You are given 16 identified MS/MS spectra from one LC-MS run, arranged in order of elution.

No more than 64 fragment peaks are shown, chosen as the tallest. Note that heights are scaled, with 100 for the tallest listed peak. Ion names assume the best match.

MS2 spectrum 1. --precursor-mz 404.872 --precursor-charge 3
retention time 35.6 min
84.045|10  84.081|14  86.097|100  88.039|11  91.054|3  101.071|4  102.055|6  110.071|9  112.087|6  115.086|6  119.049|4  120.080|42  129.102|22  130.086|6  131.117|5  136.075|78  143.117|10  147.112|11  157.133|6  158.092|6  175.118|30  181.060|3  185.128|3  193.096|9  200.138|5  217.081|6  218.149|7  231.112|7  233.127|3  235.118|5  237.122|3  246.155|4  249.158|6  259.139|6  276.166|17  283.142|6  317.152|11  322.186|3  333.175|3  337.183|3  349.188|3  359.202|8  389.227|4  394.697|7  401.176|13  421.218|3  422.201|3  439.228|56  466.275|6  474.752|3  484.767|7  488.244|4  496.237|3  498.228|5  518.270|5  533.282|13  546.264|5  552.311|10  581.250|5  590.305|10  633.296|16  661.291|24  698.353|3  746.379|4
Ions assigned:
| m/z | ion |
|---|---|
| 175.118 | y1 |
| 276.166 | y2 |
| 439.228 | y3 |
| 552.311 | y4 |
| 484.767 | y7++ |
| 401.176 | b3 |
| 498.228 | b4 |
| 661.291 | b5 |
| 158.092 | y1-NH3 |
| 259.139 | y2-NH3 |
| 421.218 | y3-H2O |
| 422.201 | y3-NH3 |
| 698.353 | y5-NH3 |
| 349.188 | y5-H2O++ |
| 88.039 | a1 |
| 217.081 | a2 |
| 633.296 | a5 |
| 546.264 | internal ERPY |
| 84.045 | immonium E-H2O |
| 86.097 | immonium L/I |
| 102.055 | immonium E |
| 112.087 | immonium R-NH3 |
| 136.075 | immonium Y |
First choice: DERPYIYTR
Conf.: 0.99
Competing matches: none
Elemental formula: C54H81N15O17 | Cleavages seen: 7 of 8 | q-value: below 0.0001 | Organism: Sparus aurata

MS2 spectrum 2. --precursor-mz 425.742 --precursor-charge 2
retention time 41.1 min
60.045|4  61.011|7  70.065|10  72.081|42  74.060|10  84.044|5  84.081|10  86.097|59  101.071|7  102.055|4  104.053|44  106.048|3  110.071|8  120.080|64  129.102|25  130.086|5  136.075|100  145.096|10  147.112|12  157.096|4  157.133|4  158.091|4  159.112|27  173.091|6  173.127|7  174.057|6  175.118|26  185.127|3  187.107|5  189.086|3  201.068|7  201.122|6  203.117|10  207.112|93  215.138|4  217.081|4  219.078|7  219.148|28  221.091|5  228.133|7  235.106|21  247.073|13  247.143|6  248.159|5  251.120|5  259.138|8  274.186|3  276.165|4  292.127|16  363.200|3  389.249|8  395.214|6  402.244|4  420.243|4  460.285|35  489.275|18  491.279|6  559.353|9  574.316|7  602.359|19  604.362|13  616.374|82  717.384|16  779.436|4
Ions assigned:
| m/z | ion |
|---|---|
| 175.118 | y1 |
| 276.165 | y2 |
| 389.249 | y3 |
| 460.285 | y4 |
| 559.353 | y5 |
| 616.374 | y6 |
| 779.436 | y7 |
| 235.106 | b2 |
| 292.127 | b3 |
| 158.091 | y1-NH3 |
| 259.138 | y2-NH3 |
| 207.112 | a2 |
| 129.102 | internal GV-CO |
| 157.096 | internal GV |
| 157.133 | internal AL-CO |
| 185.127 | internal AL |
| 215.138 | internal LT |
| 221.091 | internal YG |
| 228.133 | internal GVA |
| 72.081 | immonium V |
| 74.060 | immonium T |
| 86.097 | immonium L/I |
| 136.075 | immonium Y |
First choice: AYGVALTR
Conf.: 0.99
Competing matches: none
Elemental formula: C38H63N11O11 | Cleavages seen: 7 of 7 | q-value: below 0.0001 | Organism: Sparus aurata

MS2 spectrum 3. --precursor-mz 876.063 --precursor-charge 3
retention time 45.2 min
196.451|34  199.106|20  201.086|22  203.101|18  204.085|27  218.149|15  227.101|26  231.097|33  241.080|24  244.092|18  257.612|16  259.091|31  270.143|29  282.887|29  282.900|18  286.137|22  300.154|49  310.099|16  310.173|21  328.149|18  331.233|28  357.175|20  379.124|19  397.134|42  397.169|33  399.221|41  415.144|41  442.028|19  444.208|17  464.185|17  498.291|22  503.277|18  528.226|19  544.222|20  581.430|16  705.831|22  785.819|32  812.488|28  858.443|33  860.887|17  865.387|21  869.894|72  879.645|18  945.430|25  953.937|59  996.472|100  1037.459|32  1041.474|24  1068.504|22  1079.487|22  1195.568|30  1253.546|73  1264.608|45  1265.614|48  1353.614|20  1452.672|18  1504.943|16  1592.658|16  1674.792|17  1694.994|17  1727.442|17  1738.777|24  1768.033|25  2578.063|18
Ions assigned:
| m/z | ion |
|---|---|
| 218.149 | y2 |
| 331.233 | y3 |
| 996.472 | y9 |
| 1195.568 | y12 |
| 1738.777 | y17 |
| 869.894 | y17++ |
| 953.937 | y19++ |
| 259.091 | b2 |
| 860.887 | y17-H2O++ |
| 945.430 | y19-NH3++ |
| 241.080 | b2-H2O |
| 415.144 | b4-H2O |
| 528.226 | b5-H2O |
| 231.097 | a2 |
| 244.092 | internal DGA |
| 300.154 | internal DLA |
| 328.149 | internal PET |
| 464.185 | internal PHND |
| 544.222 | internal PETTD |
First choice: EESSLSSPAPETTDGAAPHNDSDLAK
Conf.: 0.90
Competing matches: none
Elemental formula: C107H168N30O47 | Cleavages seen: 7 of 25 | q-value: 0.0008 | Organism: Sparus aurata

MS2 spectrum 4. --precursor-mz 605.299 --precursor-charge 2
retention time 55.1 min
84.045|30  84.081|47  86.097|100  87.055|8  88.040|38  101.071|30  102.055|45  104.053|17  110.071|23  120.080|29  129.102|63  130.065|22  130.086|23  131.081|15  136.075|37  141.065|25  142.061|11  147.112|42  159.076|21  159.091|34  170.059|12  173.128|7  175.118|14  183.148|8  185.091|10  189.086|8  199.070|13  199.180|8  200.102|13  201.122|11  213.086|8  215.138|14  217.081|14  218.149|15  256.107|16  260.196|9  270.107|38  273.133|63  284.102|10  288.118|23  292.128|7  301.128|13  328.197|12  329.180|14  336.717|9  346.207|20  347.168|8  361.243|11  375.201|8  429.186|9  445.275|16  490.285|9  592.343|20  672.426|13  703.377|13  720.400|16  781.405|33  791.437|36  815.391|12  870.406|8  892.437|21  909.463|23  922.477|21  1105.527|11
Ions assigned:
| m/z | ion |
|---|---|
| 147.112 | y1 |
| 218.149 | y2 |
| 346.207 | y3 |
| 445.275 | y4 |
| 592.343 | y5 |
| 720.400 | y6 |
| 791.437 | y7 |
| 922.477 | y8 |
| 159.076 | b2 |
| 288.118 | b3 |
| 129.102 | y1-H2O |
| 130.086 | y1-NH3 |
| 201.122 | y2-NH3 |
| 328.197 | y3-H2O |
| 329.180 | y3-NH3 |
| 703.377 | y6-NH3 |
| 141.065 | b2-H2O |
| 270.107 | b3-H2O |
| 131.081 | a2 |
| 347.168 | internal AQF |
| 375.201 | internal QFV |
| 84.045 | immonium E-H2O |
| 84.081 | immonium K-NH3 |
| 101.071 | immonium Q |
| 102.055 | immonium E |
| 104.053 | immonium M |
| 120.080 | immonium F |
First choice: ASEMAQFVQAK
Conf.: 0.99
Competing matches: none
Elemental formula: C52H84N14O17S | Cleavages seen: 9 of 10 | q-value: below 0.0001 | Organism: Sparus aurata

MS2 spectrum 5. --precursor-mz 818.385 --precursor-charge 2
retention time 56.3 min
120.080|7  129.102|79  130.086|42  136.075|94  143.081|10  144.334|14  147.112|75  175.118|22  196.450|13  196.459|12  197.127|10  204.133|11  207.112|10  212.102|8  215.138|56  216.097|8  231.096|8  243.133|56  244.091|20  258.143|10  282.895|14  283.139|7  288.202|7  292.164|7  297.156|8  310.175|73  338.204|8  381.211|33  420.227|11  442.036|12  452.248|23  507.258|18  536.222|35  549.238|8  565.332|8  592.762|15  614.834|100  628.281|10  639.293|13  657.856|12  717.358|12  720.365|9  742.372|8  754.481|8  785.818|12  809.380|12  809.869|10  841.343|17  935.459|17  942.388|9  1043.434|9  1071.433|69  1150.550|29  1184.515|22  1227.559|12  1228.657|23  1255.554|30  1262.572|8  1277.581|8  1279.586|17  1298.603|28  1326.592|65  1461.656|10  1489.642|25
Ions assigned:
| m/z | ion |
|---|---|
| 147.112 | y1 |
| 310.175 | y2 |
| 381.211 | y3 |
| 452.248 | y4 |
| 565.332 | y5 |
| 549.238 | b4 |
| 841.343 | b6 |
| 942.388 | b7 |
| 1071.433 | b8 |
| 536.222 | b8++ |
| 1184.515 | b9 |
| 592.762 | b9++ |
| 1255.554 | b10 |
| 628.281 | b10++ |
| 1326.592 | b11 |
| 1489.642 | b12 |
| 129.102 | y1-H2O |
| 130.086 | y1-NH3 |
| 292.164 | y2-H2O |
| 1043.434 | a8 |
| 1227.559 | a10 |
| 1298.603 | a11 |
| 1461.656 | a12 |
| 809.380 | parent-H2O++ |
| 809.869 | parent-NH3++ |
| 143.081 | internal AA |
| 231.096 | internal ET |
| 136.075 | immonium Y |
First choice: YNRDYETEIAAYK
Conf.: 0.99
Competing matches: none
Elemental formula: C73H106N18O25 | Cleavages seen: 8 of 12 | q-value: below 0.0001 | Organism: Sparus aurata
Looks chimeric with: EIIEGSASQNVSC(+57.02)LK [z=2] - b2 243.133, y3 420.227, y4 507.258, y6 720.365, y8 935.459, y11 1150.550, y12 1279.586

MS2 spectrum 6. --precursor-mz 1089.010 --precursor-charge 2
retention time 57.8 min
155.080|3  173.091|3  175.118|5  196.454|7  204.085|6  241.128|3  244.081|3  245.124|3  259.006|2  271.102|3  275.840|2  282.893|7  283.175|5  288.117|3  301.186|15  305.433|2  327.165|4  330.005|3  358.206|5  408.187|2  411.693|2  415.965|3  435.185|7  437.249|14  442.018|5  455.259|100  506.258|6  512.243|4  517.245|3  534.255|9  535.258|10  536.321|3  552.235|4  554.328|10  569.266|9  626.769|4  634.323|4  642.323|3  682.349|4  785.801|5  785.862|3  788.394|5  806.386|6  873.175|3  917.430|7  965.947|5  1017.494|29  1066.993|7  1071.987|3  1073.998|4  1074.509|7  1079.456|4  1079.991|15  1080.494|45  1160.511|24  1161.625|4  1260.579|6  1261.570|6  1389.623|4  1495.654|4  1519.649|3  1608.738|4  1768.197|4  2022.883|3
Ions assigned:
| m/z | ion |
|---|---|
| 175.118 | y1 |
| 512.243 | y4 |
| 569.266 | y5 |
| 682.349 | y6 |
| 1017.494 | y9 |
| 1260.579 | y11 |
| 1389.623 | y12 |
| 917.430 | b8 |
| 1160.511 | b10 |
| 1261.570 | b11 |
| 1495.654 | b13 |
| 1608.738 | b14 |
| 245.124 | y2-NH3 |
| 408.187 | y3-NH3 |
| 552.235 | y5-NH3 |
| 271.102 | b3-H2O |
| 642.323 | b6-NH3 |
| 1079.991 | parent-H2O++ |
| 1080.494 | parent-NH3++ |
First choice: NSSITREEQDTYAIGSYSR
Conf.: 0.90
Competing matches: none
Elemental formula: C90H141N27O36 | Cleavages seen: 8 of 18 | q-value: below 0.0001 | Organism: Sparus aurata

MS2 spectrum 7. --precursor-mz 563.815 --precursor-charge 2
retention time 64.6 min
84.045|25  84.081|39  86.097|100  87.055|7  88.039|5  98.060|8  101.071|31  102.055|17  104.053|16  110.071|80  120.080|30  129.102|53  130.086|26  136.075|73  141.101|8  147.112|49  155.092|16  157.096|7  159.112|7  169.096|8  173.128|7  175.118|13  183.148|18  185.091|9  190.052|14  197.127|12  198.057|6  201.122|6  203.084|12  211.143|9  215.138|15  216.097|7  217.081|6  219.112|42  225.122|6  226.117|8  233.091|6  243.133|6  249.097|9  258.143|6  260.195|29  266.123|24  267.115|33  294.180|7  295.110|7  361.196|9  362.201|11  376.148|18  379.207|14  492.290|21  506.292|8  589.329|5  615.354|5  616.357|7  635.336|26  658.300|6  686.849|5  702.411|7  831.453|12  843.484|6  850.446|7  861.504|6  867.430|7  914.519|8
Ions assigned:
| m/z | ion |
|---|---|
| 147.112 | y1 |
| 260.195 | y2 |
| 635.336 | y5 |
| 861.504 | y7 |
| 266.123 | b2 |
| 379.207 | b3 |
| 492.290 | b4 |
| 867.430 | b7 |
| 129.102 | y1-H2O |
| 130.086 | y1-NH3 |
| 249.097 | b2-NH3 |
| 361.196 | b3-H2O |
| 183.148 | internal IP-CO |
| 211.143 | internal IP |
| 376.148 | internal PYD |
| 84.045 | immonium Q-NH3 |
| 84.081 | immonium K-NH3 |
| 86.097 | immonium L/I |
| 88.039 | immonium D |
| 101.071 | immonium Q |
| 110.071 | immonium H |
| 136.075 | immonium Y |
First choice: HQLIPYDLK
Conf.: 0.99
Competing matches: none
Elemental formula: C53H83N13O14 | Cleavages seen: 5 of 8 | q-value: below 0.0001 | Organism: Sparus aurata
Looks chimeric with: YMELNLSQK [z=2] - b2 295.110, y3 362.201, y5 589.329, y6 702.411, y7 831.453

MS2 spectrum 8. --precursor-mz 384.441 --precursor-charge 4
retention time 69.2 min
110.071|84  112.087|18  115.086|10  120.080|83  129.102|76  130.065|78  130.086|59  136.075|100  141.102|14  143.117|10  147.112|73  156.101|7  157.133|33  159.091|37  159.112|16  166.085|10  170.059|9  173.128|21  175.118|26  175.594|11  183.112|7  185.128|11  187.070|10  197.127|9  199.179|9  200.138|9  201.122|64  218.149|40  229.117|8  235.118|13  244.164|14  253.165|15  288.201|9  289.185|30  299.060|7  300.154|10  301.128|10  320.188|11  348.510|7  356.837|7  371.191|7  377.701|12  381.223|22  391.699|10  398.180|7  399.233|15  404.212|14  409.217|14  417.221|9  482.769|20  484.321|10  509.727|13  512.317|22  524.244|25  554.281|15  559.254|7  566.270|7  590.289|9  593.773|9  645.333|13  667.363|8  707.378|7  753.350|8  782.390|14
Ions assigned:
| m/z | ion |
|---|---|
| 147.112 | y1 |
| 218.149 | y2 |
| 289.185 | y3 |
| 404.212 | y4 |
| 590.289 | y5 |
| 753.350 | y6 |
| 229.117 | b2 |
| 645.333 | b5 |
| 782.390 | b6 |
| 391.699 | b6++ |
| 566.270 | b8++ |
| 129.102 | y1-H2O |
| 130.086 | y1-NH3 |
| 200.138 | y2-H2O |
| 201.122 | a2 |
| 187.070 | internal DA |
| 301.128 | internal YH |
| 398.180 | internal PYH |
| 417.221 | internal RPY |
| 554.281 | internal RPYH |
| 110.071 | immonium H |
| 112.087 | immonium R-NH3 |
| 136.075 | immonium Y |
| 159.091 | immonium W |
First choice: DIRPYHYWDAAK
Conf.: 0.99
Competing matches: none
Elemental formula: C72H99N19O19 | Cleavages seen: 8 of 11 | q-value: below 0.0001 | Organism: Sparus aurata

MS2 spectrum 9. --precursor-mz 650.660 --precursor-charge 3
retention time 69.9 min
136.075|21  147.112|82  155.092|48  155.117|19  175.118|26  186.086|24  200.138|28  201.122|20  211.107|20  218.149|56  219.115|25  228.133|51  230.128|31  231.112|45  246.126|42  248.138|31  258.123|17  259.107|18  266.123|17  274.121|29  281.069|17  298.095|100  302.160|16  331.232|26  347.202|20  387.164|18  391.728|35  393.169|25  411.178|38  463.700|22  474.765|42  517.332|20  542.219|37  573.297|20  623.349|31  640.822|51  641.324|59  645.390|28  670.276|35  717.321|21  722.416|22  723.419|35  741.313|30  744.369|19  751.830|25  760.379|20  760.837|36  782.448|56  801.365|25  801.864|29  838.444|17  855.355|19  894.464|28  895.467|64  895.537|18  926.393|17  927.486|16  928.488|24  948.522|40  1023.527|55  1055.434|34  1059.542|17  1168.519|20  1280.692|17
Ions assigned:
| m/z | ion |
|---|---|
| 147.112 | y1 |
| 218.149 | y2 |
| 331.232 | y3 |
| 517.332 | y5 |
| 645.390 | y6 |
| 782.448 | y7 |
| 391.728 | y7++ |
| 895.537 | y8 |
| 1280.692 | y12 |
| 298.095 | b2 |
| 411.178 | b3 |
| 542.219 | b4 |
| 670.276 | b5 |
| 741.313 | b6 |
| 855.355 | b7 |
| 926.393 | b8 |
| 463.700 | b8++ |
| 1055.434 | b9 |
| 1168.519 | b10 |
| 717.321 | b12++ |
| 760.837 | b13++ |
| 200.138 | y2-H2O |
| 201.122 | y2-NH3 |
| 393.169 | b3-H2O |
| 751.830 | b13-H2O++ |
| 801.365 | b14-H2O++ |
| 801.864 | b14-NH3++ |
| 186.086 | internal AN |
| 246.126 | internal C(+57.02)I-CO |
| 266.123 | internal HQ |
| 274.121 | internal C(+57.02)I |
First choice: HC(+57.02)IMQANAELHQSVLAK
Conf.: 0.99
Competing matches: none
Elemental formula: C82H136N26O25S2 | Cleavages seen: 15 of 16 | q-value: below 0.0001 | Organism: Sparus aurata

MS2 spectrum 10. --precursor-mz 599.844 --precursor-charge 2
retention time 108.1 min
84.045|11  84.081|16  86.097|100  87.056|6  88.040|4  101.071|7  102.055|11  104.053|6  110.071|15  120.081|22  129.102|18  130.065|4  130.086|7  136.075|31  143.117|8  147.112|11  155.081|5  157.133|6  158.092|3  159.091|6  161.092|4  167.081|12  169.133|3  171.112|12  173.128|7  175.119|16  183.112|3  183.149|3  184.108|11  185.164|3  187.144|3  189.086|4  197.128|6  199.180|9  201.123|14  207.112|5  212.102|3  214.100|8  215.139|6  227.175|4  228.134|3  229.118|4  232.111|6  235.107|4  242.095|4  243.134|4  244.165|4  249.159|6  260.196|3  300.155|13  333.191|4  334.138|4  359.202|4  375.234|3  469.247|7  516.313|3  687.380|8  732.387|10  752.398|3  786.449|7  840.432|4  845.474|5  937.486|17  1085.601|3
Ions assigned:
| m/z | ion |
|---|---|
| 147.112 | y1 |
| 333.191 | y2 |
| 687.380 | y6 |
| 786.449 | y7 |
| 1085.601 | y10 |
| 171.112 | b2 |
| 300.155 | b3 |
| 129.102 | y1-H2O |
| 130.086 | y1-NH3 |
| 143.117 | a2 |
| 84.045 | immonium E-H2O |
| 84.081 | immonium K-NH3 |
| 86.097 | immonium L/I |
| 102.055 | immonium E |
| 159.091 | immonium W |
First choice: LGEIVSPGLWK
Conf.: 0.99
Competing matches: none
Elemental formula: C57H91N13O15 | Cleavages seen: 7 of 10 | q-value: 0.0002

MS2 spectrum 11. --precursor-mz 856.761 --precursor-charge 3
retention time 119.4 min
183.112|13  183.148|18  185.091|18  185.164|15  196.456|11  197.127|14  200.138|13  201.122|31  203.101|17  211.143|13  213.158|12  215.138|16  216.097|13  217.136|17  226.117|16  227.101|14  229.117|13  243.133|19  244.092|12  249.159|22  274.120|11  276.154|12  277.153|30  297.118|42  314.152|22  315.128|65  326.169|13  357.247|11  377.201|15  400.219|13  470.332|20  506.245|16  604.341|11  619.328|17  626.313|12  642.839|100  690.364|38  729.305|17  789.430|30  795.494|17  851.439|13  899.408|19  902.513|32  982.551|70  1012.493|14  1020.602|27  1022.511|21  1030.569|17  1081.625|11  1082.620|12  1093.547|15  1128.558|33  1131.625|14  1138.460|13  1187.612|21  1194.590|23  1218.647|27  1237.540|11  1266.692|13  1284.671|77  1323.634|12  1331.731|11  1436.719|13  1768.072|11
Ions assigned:
| m/z | ion |
|---|---|
| 276.154 | y2 |
| 377.201 | y3 |
| 506.245 | y4 |
| 619.328 | y5 |
| 690.364 | y6 |
| 789.430 | y7 |
| 902.513 | y8 |
| 1030.569 | y9 |
| 1131.625 | y10 |
| 1218.647 | y11 |
| 1331.731 | y12 |
| 203.101 | b2 |
| 1138.460 | b11 |
| 1237.540 | b12 |
| 185.091 | b2-H2O |
First choice: TTMASSQQSSEVLSTQLVALETEK
Conf.: 0.99
Competing matches: none
Elemental formula: C106H182N28O43S | Cleavages seen: 13 of 23 | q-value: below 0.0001 | Organism: Sparus aurata

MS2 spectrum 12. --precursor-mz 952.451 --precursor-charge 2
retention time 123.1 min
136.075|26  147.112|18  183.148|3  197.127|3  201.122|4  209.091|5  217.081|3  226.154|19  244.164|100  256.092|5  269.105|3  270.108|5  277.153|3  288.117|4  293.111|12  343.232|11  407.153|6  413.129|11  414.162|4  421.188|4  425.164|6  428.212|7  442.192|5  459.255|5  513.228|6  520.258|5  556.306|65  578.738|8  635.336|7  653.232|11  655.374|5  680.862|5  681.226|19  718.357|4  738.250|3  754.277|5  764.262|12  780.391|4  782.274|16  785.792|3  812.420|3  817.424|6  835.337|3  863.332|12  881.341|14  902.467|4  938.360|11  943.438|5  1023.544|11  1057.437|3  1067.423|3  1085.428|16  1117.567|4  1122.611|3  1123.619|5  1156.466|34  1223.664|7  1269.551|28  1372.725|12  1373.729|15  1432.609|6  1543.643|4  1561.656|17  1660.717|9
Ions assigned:
| m/z | ion |
|---|---|
| 147.112 | y1 |
| 244.164 | y2 |
| 343.232 | y3 |
| 635.336 | y5 |
| 1023.544 | y9 |
| 1122.611 | y10 |
| 1223.664 | y11 |
| 680.862 | y12++ |
| 413.129 | b4 |
| 681.226 | b6 |
| 782.274 | b7 |
| 881.341 | b8 |
| 938.360 | b9 |
| 1085.428 | b10 |
| 1156.466 | b11 |
| 578.738 | b11++ |
| 1269.551 | b12 |
| 1432.609 | b13 |
| 1561.656 | b14 |
| 1660.717 | b15 |
| 226.154 | y2-H2O |
| 764.262 | b7-H2O |
| 863.332 | b8-H2O |
| 1067.423 | b10-H2O |
| 1543.643 | b14-H2O |
| 270.108 | a3 |
| 653.232 | a6 |
| 754.277 | a7 |
| 1057.437 | a10 |
| 943.438 | parent-H2O++ |
| 197.127 | internal VP |
| 201.122 | internal TV |
| 269.105 | internal MH |
| 277.153 | internal IY |
| 293.111 | internal YE |
| 136.075 | immonium Y |
| 1123.619 | y10 M+1 |
First choice: (-17.03)-QGEDMHTVGFAIYEVPK
Conf.: 0.99
Competing matches: none
Elemental formula: C86H126N20O27S | Cleavages seen: 13 of 16 | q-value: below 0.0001 | Organism: Sparus aurata
Looks chimeric with: GSEASVPSIC(+57.02)FLVPPTNK [z=2] - y4 459.255, y5 556.306, y6 655.374, y12 1372.725

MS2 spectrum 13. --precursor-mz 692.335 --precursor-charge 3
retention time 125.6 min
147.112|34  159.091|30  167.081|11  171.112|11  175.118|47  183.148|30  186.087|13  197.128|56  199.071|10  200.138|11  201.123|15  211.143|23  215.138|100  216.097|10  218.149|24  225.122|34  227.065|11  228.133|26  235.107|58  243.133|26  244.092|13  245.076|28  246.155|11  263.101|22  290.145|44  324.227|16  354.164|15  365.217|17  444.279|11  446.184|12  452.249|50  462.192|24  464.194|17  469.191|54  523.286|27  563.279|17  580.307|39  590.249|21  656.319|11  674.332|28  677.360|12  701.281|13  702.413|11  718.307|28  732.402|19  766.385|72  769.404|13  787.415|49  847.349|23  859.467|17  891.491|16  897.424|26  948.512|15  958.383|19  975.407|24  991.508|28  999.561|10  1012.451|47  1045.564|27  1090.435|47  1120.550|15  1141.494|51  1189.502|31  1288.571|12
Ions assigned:
| m/z | ion |
|---|---|
| 175.118 | y1 |
| 290.145 | y2 |
| 462.192 | y4 |
| 590.249 | y5 |
| 718.307 | y6 |
| 847.349 | y7 |
| 975.407 | y8 |
| 1090.435 | y9 |
| 1189.502 | y10 |
| 1288.571 | y11 |
| 464.194 | b4 |
| 674.332 | b6 |
| 787.415 | b7 |
| 701.281 | y6-NH3 |
| 958.383 | y8-NH3 |
| 446.184 | b4-H2O |
| 656.319 | b6-H2O |
| 769.404 | b7-H2O |
| 324.227 | internal PII |
First choice: QMGFPIIVVDQEQQGDDR
Conf.: 0.99
Competing matches: none
Elemental formula: C88H139N25O31S | Cleavages seen: 12 of 17 | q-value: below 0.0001 | Organism: Sparus aurata

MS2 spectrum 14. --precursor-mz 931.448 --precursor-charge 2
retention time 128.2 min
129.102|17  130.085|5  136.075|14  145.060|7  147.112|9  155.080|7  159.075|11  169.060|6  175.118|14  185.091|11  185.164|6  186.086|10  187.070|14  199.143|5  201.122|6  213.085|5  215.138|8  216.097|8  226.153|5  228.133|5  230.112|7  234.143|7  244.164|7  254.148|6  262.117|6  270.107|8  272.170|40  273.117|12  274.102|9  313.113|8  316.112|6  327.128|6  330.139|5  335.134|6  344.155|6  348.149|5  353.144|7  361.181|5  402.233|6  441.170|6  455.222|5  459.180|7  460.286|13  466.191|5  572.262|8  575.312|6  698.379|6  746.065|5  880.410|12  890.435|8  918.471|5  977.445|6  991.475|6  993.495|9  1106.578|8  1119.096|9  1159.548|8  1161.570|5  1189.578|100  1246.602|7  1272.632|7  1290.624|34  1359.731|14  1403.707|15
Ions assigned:
| m/z | ion |
|---|---|
| 175.118 | y1 |
| 460.286 | y4 |
| 575.312 | y5 |
| 890.435 | y7 |
| 991.475 | y8 |
| 1189.578 | y10 |
| 1290.624 | y11 |
| 1403.707 | y12 |
| 187.070 | b2 |
| 274.102 | b3 |
| 459.180 | b5 |
| 572.262 | b6 |
| 169.060 | b2-H2O |
| 313.113 | b4-H2O |
| 441.170 | b5-H2O |
| 159.075 | a2 |
| 145.060 | internal SG |
| 186.086 | internal GQ |
| 215.138 | internal LT |
| 216.097 | internal ASG |
| 273.117 | internal SGQ |
| 316.112 | internal EDA |
| 344.155 | internal ASGQ |
First choice: DASGQLTPTTWEDALTR
Conf.: 0.99
Competing matches: none
Elemental formula: C79H124N22O30 | Cleavages seen: 10 of 16 | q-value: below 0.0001 | Organism: Sparus aurata

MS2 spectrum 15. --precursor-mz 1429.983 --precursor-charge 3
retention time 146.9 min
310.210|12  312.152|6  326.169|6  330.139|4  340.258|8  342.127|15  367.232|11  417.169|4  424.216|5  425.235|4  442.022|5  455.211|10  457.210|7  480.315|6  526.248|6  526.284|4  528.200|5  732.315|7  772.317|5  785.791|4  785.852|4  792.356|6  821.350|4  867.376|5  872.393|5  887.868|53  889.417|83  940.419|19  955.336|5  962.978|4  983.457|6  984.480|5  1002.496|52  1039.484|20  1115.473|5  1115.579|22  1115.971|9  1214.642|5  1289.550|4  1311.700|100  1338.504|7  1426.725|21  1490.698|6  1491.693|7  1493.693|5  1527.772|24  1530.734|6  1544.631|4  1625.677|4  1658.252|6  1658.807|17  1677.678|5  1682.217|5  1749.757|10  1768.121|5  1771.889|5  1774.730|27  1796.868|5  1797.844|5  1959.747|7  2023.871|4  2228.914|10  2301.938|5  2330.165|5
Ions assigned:
| m/z | ion |
|---|---|
| 792.356 | y7 |
| 889.417 | y8 |
| 1002.496 | y9 |
| 1115.579 | y10 |
| 1214.642 | y11 |
| 1311.700 | y12 |
| 1426.725 | y13 |
| 1527.772 | y14 |
| 1658.807 | y15 |
| 1771.889 | y16 |
| 1530.734 | y27++ |
| 330.139 | b3 |
| 417.169 | b4 |
| 955.336 | b8 |
| 1959.747 | b17 |
| 872.393 | y8-NH3 |
| 984.480 | y9-H2O |
| 1658.252 | y30-H2O++ |
| 528.200 | b5-H2O |
| 310.210 | internal PVI |
| 312.152 | internal DPV |
| 326.169 | internal DPL |
| 342.127 | internal PDE |
| 425.235 | internal DPVI |
| 457.210 | internal DPLM |
| 732.315 | internal PDEFKD |
First choice: NSQSEMDYSDAPDEFKDPLMDTLMTDPVILPSGNIMDR
Conf.: 0.90
Competing matches: none
Elemental formula: C181H283N45O67S4 | Cleavages seen: 15 of 37 | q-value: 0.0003 | Organism: Sparus aurata

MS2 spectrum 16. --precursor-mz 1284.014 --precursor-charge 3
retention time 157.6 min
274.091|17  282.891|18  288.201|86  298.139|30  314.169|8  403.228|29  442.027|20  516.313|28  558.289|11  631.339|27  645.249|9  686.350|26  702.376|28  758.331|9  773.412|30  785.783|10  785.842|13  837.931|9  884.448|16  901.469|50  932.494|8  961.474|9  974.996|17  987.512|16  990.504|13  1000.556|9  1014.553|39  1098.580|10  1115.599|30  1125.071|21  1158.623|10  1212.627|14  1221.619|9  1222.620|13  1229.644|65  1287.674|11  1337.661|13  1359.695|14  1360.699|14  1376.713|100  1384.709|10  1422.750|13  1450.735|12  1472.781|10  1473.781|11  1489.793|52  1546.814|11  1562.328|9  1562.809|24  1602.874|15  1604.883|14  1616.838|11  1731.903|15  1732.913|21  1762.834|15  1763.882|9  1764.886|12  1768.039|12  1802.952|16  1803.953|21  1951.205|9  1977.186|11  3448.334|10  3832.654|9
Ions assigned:
| m/z | ion |
|---|---|
| 288.201 | y2 |
| 403.228 | y3 |
| 516.313 | y4 |
| 631.339 | y5 |
| 702.376 | y6 |
| 773.412 | y7 |
| 901.469 | y8 |
| 1014.553 | y9 |
| 1115.599 | y10 |
| 1229.644 | y11 |
| 1376.713 | y12 |
| 1489.793 | y13 |
| 1602.874 | y14 |
| 1802.952 | y16 |
| 686.350 | b7 |
| 961.474 | b9 |
| 974.996 | b19++ |
| 884.448 | y8-NH3 |
| 1098.580 | y10-NH3 |
| 1212.627 | y11-NH3 |
| 1359.695 | y12-NH3 |
| 1472.781 | y13-NH3 |
| 1616.838 | b15-H2O |
| 298.139 | internal APE |
| 314.169 | internal EAL |
| 558.289 | internal PEALF |
| 1360.699 | y12-NH3 M+1 |
| 1473.781 | y13-NH3 M+1 |
| 1803.953 | y16 M+1 |
First choice: FGAPEALFQPHLINVEGAGVAELLFNTIQAADIDLR
Conf.: 0.99
Competing matches: none
Elemental formula: C176H273N45O52 | Cleavages seen: 17 of 35 | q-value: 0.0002 | Organism: Sparus aurata

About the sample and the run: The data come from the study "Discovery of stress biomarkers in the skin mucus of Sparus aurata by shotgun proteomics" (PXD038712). This sample is of Sparus aurata origin. Sample details: material: skin mucus; treatment: hypoxia. Enzyme used for proteolysis: trypsin. Acquisition was done on Q Exactive.